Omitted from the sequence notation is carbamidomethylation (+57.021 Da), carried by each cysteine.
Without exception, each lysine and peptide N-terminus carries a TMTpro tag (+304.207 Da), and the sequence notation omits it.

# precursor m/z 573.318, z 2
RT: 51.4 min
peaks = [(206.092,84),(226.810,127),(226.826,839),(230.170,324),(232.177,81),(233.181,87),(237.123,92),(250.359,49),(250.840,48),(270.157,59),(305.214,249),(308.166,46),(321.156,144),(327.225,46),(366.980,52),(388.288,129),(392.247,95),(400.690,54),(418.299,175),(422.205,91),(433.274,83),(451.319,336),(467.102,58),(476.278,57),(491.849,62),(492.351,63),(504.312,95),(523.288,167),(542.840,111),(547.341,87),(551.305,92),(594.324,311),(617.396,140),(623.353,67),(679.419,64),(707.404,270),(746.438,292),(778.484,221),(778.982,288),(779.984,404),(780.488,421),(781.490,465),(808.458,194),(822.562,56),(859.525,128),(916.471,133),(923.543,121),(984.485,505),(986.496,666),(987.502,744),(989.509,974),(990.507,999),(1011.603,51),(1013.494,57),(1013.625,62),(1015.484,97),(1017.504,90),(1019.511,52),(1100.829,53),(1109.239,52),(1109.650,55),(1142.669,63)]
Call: SMALTYR
Certainty: highly likely, 90%
Modified residues: only the fixed ones
Molecular formula: C44[13C]7H85N11[15N]2O14S
Theoretical neutral mass: 1144.6235 Da
Matched intensity: 13%
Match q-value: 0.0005
Precursor neutral mass: 1144.621 Da
Fragment assignments: y5 (623.353); b1 +S (392.247); b2 +M (523.288); b3 +A (594.324); b4 +L (707.404); b5 +T (808.458); y2-NH3 (321.156); y3-NH3 (422.205); cleaved tag (305.214)

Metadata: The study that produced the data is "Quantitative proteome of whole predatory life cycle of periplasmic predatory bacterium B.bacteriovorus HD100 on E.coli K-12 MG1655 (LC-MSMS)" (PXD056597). Species sampled: Bdellovibrio bacteriovorus HD100. Recorded for this sample: strain: HD100 and K-12 MG1655; material: cell pellet; genotype: wild type; medium: Ca/HEPES buffer. Digestion: trypsin. Instrument = Orbitrap Fusion Lumos.